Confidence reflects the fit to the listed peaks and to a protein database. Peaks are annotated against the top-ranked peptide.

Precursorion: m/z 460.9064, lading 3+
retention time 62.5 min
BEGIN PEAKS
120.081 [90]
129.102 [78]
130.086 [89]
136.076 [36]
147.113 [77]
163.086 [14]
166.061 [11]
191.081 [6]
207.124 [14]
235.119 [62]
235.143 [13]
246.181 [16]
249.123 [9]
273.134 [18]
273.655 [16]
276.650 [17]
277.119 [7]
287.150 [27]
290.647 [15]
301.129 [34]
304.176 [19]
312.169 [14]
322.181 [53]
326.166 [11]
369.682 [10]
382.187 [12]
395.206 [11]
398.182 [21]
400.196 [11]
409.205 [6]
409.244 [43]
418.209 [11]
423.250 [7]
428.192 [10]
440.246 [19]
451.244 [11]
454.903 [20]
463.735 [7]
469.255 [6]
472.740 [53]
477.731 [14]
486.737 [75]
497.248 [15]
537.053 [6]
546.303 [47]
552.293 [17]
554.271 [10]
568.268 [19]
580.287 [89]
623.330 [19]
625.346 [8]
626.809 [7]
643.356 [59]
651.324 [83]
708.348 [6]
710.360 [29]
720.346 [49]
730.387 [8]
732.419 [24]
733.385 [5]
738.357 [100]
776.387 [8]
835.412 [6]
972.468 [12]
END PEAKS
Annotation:
* 147.113 = y1
* 246.181 = y2
* 409.244 = y3
* 546.303 = y4
* 273.655 = y4++
* 643.356 = y5
* 322.181 = y5++
* 730.387 = y6
* 304.176 = b2
* 451.244 = b3
* 580.287 = b4
* 290.647 = b4++
* 651.324 = b5
* 326.166 = b5++
* 738.357 = b6
* 369.682 = b6++
* 835.412 = b7
* 418.209 = b7++
* 972.468 = b8
* 486.737 = b8++
* 568.268 = b9++
* 129.102 = y1-H2O
* 130.086 = y1-NH3
* 287.150 = b2-NH3
* 720.346 = b6-H2O
* 409.205 = b7-H2O++
* 477.731 = b8-H2O++
* 423.250 = a3
* 552.293 = a4
* 623.330 = a5
* 710.360 = a6
* 454.903 = p-H2O+++
* 207.124 = PH-CO internal
* 235.119 = PH internal
* 249.123 = FE-CO internal
* 273.134 = HY-CO internal
* 277.119 = FE internal
* 301.129 = HY internal
* 398.182 = PHY internal
* 400.196 = HYV internal
* 497.248 = PHYV internal
* 120.081 = immonium F
* 136.076 = immonium Y
Best candidate: FRFEASPHYVK
Estimated confidence: 99%
Not ruled out: none in contention
Chemical formula: C66H93N17O16
Backbone bonds with an ion: 9 of 10
Protein's organism: Trichoplusia ni
Neutral mass: 1379.697 Da
Specificity: one end was not made by the enzyme

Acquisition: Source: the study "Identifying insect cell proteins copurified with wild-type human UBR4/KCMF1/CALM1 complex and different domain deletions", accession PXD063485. This sample is of Trichoplusia ni origin. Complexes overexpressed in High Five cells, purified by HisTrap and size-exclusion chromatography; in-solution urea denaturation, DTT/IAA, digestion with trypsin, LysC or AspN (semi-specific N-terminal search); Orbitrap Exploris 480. The proteins were cleaved with trypsin. Fragmentation by HCD; spectra measured on Orbitrap Exploris 480.